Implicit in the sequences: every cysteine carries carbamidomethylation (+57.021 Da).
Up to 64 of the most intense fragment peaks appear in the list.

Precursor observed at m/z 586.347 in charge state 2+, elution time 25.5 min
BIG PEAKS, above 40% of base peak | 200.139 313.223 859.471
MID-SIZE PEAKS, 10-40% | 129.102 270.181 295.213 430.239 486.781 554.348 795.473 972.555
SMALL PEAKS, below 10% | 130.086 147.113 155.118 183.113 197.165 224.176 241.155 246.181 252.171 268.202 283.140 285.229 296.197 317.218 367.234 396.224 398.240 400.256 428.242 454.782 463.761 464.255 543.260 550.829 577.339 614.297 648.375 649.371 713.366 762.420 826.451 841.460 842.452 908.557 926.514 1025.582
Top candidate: AKLPNAIM(+15.99)AVK
Confidence in the match: secure, 99%
PTMs: oxidation on M8
Bonds covered: 10 of 10
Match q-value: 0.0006
Precursor neutral mass: 1170.679 Da
Peak assignments: 147.11 is y1 | 246.18 is y2 | 317.22 is y3 | 464.26 is y4 | 577.34 is y5 | 648.38 is y6 | 762.42 is y7 | 859.47 is y8 | 430.24 is y8^2 | 972.56 is y9 | 486.78 is y9^2 | 550.83 is y10^2 | 200.14 is b2 | 313.22 is b3 | 428.24 is b8^2 | 926.51 is b9 | 463.76 is b9^2 | 1025.58 is b10 | 129.10 is y1-H2O | 130.09 is y1-NH3 | 400.26 is y4-CH4SO | 795.47 is y8-CH4SO | 842.45 is y8-NH3 | 398.24 is y8-CH4SO^2 | 908.56 is y9-CH4SO | 454.78 is y9-CH4SO^2 | 183.11 is b2-NH3 | 295.21 is b3-H2O | 296.20 is b3-NH3 | 285.23 is a3 | 554.35 is precursor-CH4SO^2 | 283.14 is internal-PNA | 396.22 is internal-LPNA | 543.26 is internal-PNAIM(+15.99) | 614.30 is internal-PNAIM(+15.99)A

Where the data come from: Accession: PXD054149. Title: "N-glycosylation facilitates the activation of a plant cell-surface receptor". Sample species: Arabidopsis thaliana. Experimental condition: material: seedlings, MIK2-HA gel band; genotype: 35S::MIK2-HA overexpression; time: 2 weeks; medium: 1/2 MS plates; extract: anti-HA immunoprecipitation, in-gel trypsin digest. The proteins underwent trypsin digestion. Which instrument and fragmentation? Orbitrap Fusion Lumos and HCD.